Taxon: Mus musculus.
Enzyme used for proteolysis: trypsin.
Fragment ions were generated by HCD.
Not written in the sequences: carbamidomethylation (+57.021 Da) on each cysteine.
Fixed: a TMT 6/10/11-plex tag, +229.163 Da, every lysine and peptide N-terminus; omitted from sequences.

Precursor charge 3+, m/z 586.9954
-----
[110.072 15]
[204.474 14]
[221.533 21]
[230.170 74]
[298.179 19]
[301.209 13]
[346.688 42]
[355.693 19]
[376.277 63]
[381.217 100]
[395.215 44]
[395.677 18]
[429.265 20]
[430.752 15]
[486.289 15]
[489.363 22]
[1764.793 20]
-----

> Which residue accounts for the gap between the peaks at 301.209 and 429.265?
The step is 128.056; glutamine (Q) has residue mass 128.059 and matches it.

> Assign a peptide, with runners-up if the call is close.
AQGHS[Phospho]PVNGLLK
Chance of being right: 99%

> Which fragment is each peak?
376.277 y1 +K, 489.363 y2 +L, 301.209 b1 +A, 429.265 b2 +Q, 486.289 b3 +G, 395.677 b5++ +HS[Phospho], 346.688 b5-H3PO4++, 395.215 b6-H3PO4++, 110.072 Imm-H, 230.170 cleaved tag

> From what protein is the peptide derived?
Cyclin-L2 (Ccnl2, Q9JJA7), residues 362 to 373.

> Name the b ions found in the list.
b1, b2, b3 and b5.

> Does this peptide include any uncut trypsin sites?
Missed sites: 0.